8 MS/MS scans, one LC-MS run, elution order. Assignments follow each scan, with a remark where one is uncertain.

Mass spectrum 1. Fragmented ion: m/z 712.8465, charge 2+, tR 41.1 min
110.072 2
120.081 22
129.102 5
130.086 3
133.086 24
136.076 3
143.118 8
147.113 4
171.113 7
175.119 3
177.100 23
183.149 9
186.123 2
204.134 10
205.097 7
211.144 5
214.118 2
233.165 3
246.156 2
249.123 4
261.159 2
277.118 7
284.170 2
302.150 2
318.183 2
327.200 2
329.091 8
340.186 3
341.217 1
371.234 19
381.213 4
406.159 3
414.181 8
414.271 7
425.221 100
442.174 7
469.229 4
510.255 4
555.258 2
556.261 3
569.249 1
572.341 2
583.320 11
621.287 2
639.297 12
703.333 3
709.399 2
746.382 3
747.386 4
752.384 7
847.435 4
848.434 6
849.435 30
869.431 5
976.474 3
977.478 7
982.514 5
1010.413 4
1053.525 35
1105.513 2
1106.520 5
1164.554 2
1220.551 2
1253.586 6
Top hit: AVFEETYPDPVR picked at isotope +2, 90%
Monoisotopic mass: 1421.6827 Da
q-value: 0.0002
Protein match: Alanine--tRNA ligase (PSYICH_LOCUS14923, A0A9P0DFT0)
Protein positions: 685-696
Fragment annotation:
  120.081 imm. F
  136.076 imm. Y
  143.118 a2
  171.113 b2
  175.119 y1
  318.183 b3
  583.320 y5
  703.333 prec-NH3^2
  746.382 y6
  747.386 y6 isotope
  847.435 y7
  848.434 y7 isotope
  849.435 y7 2nd isotope
  976.474 y8
  977.478 y8 isotope
  1105.513 y9
  1106.520 y9 isotope

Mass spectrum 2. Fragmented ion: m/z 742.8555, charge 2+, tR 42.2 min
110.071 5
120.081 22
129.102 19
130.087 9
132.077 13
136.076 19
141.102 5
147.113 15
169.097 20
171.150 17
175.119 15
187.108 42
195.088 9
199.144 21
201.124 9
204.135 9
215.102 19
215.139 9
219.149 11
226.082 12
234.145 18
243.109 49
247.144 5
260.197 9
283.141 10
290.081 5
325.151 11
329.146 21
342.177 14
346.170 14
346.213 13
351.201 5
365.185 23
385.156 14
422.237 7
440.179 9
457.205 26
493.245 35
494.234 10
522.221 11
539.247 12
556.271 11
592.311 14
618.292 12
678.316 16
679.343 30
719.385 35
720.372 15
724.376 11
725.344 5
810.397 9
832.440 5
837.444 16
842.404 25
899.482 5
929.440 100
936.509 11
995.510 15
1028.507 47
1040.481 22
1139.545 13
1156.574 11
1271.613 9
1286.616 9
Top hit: N[Deamidated]VNQVSYSVGAMSK, 95%
Monoisotopic mass: 1483.6977 Da
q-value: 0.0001
Protein match: Myosin heavy chain, muscle (PSYICH_LOCUS1747, A0A9P0CBR1)
Protein positions: 415-428
Fragment annotation:
  129.102 y1-H2O
  130.087 y1-NH3
  136.076 imm. Y
  147.113 y1
  187.108 a2
  215.102 b2
  234.145 y2
  243.109 int(NQ)
  329.146 b3
  342.177 int(VNQ)
  365.185 y3
  440.179 b4-NH3
  457.205 b4
  493.245 y5
  539.247 b5-NH3
  556.271 b5
  592.311 y6
  679.343 y7
  842.404 y8
  929.440 y9
  1028.507 y10
  1139.545 y11-NH3
  1156.574 y11

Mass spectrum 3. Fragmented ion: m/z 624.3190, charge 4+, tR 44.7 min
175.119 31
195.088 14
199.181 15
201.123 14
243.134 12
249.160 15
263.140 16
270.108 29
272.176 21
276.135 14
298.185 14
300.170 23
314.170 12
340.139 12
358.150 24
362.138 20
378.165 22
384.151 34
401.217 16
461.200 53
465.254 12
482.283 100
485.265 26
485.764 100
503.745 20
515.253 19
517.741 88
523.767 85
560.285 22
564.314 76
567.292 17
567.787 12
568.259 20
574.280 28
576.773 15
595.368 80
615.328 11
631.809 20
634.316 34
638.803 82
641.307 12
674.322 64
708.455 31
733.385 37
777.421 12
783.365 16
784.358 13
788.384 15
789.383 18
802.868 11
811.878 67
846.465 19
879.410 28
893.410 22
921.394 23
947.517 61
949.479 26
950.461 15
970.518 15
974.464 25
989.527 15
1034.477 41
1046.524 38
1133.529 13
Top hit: SVEMHHEALIEAVPGDNVGFNVK picked at isotope +2, 90%
Monoisotopic mass: 2491.2166 Da
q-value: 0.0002
Protein match: Elongation factor 1-alpha (PSYICH_LOCUS4170, A0A9P0CKU5)
Protein positions: 291-313
Fragment annotation:
  270.108 int(PGD)
  314.170 int(EAL)
  384.151 int(PGDN)
  461.200 b8^2
  515.253 b14^3
  517.741 b9^2
  523.767 y10^2
  564.314 y5
  574.280 b10^2
  638.803 b11^2
  674.322 b12^2
  777.421 y7
  921.394 b8
  949.479 y9
  1034.477 b9
  1046.524 y10

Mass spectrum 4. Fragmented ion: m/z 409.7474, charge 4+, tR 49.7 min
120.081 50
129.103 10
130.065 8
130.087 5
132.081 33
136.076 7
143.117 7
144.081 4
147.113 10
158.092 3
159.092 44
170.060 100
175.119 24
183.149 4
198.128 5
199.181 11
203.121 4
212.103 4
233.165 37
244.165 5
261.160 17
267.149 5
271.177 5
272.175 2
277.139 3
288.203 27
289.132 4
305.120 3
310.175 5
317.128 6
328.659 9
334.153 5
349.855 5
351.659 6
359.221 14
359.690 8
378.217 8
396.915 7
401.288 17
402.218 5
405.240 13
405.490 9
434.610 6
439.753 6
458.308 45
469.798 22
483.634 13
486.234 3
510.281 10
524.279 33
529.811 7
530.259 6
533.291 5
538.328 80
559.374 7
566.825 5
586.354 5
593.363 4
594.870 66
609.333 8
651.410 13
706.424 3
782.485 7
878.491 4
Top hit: WFLIHRPNIGLIR picked at isotope +1, 99%
Monoisotopic mass: 1633.9569 Da
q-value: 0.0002
Protein match: Cartilage oligomeric matrix protein (PSYICH_LOCUS14746, A0A9P0D3E7)
Protein positions: 975-987
Fragment annotation:
  120.081 imm. F
  158.092 y1-NH3
  159.092 imm. W
  175.119 y1
  212.103 int(PN)
  233.165 int(FL-CO)
  261.160 int(FL)
  271.177 y2-NH3
  288.203 y2
  334.153 b2
  359.221 y9^3
  396.915 y10^3
  401.288 y3
  405.240 prec-NH3^4
  405.490 prec-NH3^4 isotope
  434.610 y11^3
  458.308 y4
  469.798 y8^2
  483.634 y12^3
  524.279 b8-NH3^2
  529.811 y9-NH3^2
  538.328 y9^2
  586.354 y10-NH3^2
  594.870 y10^2
  609.333 b10-NH3^2
  651.410 y11^2
  782.485 y7

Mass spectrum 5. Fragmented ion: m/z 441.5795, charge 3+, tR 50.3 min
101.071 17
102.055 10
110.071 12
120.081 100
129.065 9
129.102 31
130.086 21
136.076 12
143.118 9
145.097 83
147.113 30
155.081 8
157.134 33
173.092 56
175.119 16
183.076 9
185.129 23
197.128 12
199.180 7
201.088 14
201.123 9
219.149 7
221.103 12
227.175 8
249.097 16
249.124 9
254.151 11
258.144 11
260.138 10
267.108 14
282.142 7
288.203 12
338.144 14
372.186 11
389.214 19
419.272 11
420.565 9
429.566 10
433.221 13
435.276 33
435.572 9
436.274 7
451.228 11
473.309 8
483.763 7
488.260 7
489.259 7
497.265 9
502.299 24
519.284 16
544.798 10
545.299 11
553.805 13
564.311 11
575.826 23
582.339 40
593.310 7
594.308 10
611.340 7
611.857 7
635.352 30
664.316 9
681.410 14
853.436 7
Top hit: TALAIDTIINQK with a sodium ion in place of a proton (+21.982 Da); the site is not settled, 90%
Protein match: ATP synthase subunit alpha (PSYICH_LOCUS15136, A0A9P0DC57)
Protein positions: 217-228
Fragment annotation:
  101.071 imm. Q
  129.102 y1-H2O
  130.086 y1-NH3
  145.097 a2
  147.113 y1
  155.081 b2-H2O
  173.092 b2
  258.144 y2-NH3
  372.186 y3-NH3
  389.214 y3
  483.763 y8^2
  502.299 y4
  519.284 y9^2
  575.826 y10^2
  611.340 y11^2
  853.436 y7

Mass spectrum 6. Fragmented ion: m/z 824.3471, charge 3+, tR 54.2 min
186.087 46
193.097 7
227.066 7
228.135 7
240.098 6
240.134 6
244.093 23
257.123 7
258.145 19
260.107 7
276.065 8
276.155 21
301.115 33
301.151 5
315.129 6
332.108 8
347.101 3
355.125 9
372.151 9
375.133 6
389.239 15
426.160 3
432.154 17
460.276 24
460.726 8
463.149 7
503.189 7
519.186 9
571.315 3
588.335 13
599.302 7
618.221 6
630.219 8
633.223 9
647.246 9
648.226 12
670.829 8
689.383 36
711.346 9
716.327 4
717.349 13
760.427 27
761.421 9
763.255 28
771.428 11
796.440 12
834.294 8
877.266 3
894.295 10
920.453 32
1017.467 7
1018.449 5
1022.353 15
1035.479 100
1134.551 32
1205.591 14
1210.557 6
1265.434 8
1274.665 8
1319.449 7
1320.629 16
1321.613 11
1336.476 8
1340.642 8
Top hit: NADMSEDMQQDAVDC[Carbamidomethyl]ATQAIEK picked at isotope +1, 99%
Monoisotopic mass: 2469.0094 Da
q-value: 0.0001
Protein match: Dynein light chain (PSYICH_LOCUS184, A0A9P0G760)
Protein positions: 41-62
Fragment annotation:
  186.087 b2
  244.093 int(QD)
  257.123 int(QQ)
  258.145 y2-H2O
  260.107 int(MQ)
  276.065 int(DC[Carbamidomethyl])
  276.155 y2
  301.115 b3
  301.151 int(ATQ)
  315.129 int(QDA)
  332.108 int(SED)
  347.101 int(DC[Carbamidomethyl]A)
  372.151 int(QQD)
  375.133 int(DMQ)
  389.239 y3
  432.154 b4
  460.276 y4
  460.726 y8^2
  463.149 int(DMSE)
  503.189 int(DMQQ)
  519.186 b5
  571.315 y5-NH3
  588.335 y5
  630.219 b6-H2O
  648.226 b6
  689.383 y6
  716.327 y13-NH3^2
  760.427 y7
  763.255 b7
  877.266 b8-NH3
  894.295 b8
  920.453 y8
  1017.467 y9-H2O
  1018.449 y9-NH3
  1022.353 b9
  1035.479 y9
  1134.551 y10
  1205.591 y11
  1265.434 b11
  1319.449 b12-NH3
  1336.476 b12

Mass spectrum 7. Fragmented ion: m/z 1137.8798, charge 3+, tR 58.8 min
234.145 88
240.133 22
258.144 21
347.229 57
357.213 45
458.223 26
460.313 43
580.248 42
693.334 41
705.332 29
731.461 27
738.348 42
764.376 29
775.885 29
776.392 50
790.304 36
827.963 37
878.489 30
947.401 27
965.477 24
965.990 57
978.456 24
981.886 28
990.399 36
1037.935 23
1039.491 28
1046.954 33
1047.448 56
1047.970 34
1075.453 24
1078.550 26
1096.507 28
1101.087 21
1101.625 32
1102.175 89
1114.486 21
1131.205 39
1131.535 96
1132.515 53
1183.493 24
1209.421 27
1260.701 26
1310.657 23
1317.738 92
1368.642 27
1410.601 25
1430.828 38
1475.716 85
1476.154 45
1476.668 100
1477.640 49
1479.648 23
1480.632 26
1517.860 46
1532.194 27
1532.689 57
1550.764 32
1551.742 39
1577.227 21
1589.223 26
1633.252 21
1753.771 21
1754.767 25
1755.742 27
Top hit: KEAEGC[Carbamidomethyl]DC[Carbamidomethyl]MQGFQLTHSLGGGTGSGLGTLLISK picked at isotope +2, 90%
Monoisotopic mass: 3408.6112 Da
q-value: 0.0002
Protein match: Tubulin beta chain (PSYICH_LOCUS1934, A0A9P0G891)
Protein positions: 122-154
Fragment annotation:
  234.145 y2
  240.133 b2-H2O
  258.144 b2
  347.229 y3
  458.223 b4
  460.313 y4
  731.461 y7
  790.304 b7
  827.963 y18^2
  878.489 y19^2
  981.886 b17-NH3^2
  990.399 b17^2
  1037.935 b18-H2O^2
  1046.954 b18^2
  1047.448 b18^2 isotope
  1075.453 b19^2
  1101.087 y23^2
  1131.205 prec-H2O^3
  1131.535 prec-NH3^3
  1209.421 b10
  1260.701 y14
  1310.657 y26^2
  1317.738 y15
  1410.601 b28-NH3^2
  1430.828 y16
  1517.860 y17
  1532.194 b30^2
  1532.689 y30-NH3^2
  1755.742 b15

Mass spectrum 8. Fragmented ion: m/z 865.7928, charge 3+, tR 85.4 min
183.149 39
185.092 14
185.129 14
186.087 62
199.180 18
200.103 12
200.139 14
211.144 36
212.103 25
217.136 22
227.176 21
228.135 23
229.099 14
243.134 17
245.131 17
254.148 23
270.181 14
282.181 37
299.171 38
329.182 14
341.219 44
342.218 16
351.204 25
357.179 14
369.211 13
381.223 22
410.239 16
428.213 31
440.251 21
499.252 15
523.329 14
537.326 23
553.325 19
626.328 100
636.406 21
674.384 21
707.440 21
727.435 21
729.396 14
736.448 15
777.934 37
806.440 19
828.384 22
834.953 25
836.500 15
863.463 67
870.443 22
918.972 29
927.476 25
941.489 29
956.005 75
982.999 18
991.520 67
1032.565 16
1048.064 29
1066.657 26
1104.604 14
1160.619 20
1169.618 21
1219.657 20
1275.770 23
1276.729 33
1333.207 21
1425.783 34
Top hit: AALIMQVLQLSDEQIAMLPPEQR picked at isotope +1, 30%; alternatively SVTEKPVPPPEPRPQPRGESASPR, 5%; alternatively AALIMQVLQ[Deamidated]LSDEQIAMLPPEQR, 5%; alternatively AALIMQ[Deamidated]VLQLSDEQIAMLPPEQR, 5%; alternatively other, 55%
Fragment annotation for the leading candidate:
  626.328 y5
  870.443 y7
  941.489 y8
  1048.064 y18^2

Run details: Sample origin: Psylliodes chrysocephalus. Conditions of this sample: material: whole body, adult females (pool of 4). Proteins were subjected to digestion with trypsin. Precursors were fragmented using HCD; instrument: Q Exactive.